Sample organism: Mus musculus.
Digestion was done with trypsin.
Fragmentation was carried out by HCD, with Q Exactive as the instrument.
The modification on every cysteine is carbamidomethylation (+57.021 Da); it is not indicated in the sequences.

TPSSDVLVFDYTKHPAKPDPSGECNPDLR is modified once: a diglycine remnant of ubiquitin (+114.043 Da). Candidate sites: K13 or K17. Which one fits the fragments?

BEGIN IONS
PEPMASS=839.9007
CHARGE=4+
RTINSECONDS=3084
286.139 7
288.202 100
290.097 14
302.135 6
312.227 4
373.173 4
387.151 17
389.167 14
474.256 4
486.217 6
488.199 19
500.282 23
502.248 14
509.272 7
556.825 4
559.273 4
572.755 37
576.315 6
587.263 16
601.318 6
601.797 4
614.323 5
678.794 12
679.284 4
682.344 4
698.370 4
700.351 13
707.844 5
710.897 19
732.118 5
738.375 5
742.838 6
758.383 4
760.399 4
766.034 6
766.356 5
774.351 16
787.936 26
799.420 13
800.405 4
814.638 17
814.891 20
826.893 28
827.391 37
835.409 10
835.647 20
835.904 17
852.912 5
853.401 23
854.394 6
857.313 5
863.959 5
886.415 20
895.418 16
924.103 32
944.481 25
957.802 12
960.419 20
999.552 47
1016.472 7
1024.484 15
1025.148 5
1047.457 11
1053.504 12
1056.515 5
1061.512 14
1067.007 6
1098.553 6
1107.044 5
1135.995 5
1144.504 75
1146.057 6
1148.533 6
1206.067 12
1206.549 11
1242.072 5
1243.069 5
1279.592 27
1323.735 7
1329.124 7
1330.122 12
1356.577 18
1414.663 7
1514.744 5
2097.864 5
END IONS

On the basis of y13^2 at 742.838, y15^2 at 826.893 and y16^2 at 895.418, the site that fits is K13, not K17. The modification sits at K13, so the peptide is TPSSDVLVFDYTK(gg)HPAKPDPSGECNPDLR.

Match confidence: 0.99
Marked peaks:
y2 288.20
y10 1144.50
y15^2 iso1 827.39
y10^2 572.76
y23^3 924.10
y15^2 826.89
y21^2 1279.59
y21^3 853.40
y4 500.28
y22^3 886.42
y28^4 iso1 814.89
y8 960.42
prec-17^4 835.65
b5 488.20
y12 1356.58
prec-17^4 iso1 835.90
int PSSD 387.15
y28^4 814.64
y6 774.35
y16^2 895.42
b6 587.26
y26^3 1024.48
int SSD 290.10
int SSDV 389.17
b10 1061.51
b8 799.42
b7 700.35
y12^2 678.79
y20^2 1206.07
y27^3 1053.50
y9 1047.46
b11-18 1206.55
prec-18^4 835.41
int PAKPD 509.27
y17^2 1016.47
y22^2 1329.12
b3 286.14
y18^2 1067.01
int SDV 302.14
y19^3 766.03
y13^2 742.84
b19-17^2 1098.55
int PSSDV 486.22
y19^2 1148.53
b19^2 1107.04
y5 614.32
b19^3 738.38
b14^2 852.91
a6 559.27
b7-18 682.34
b4 373.17
int VLV 312.23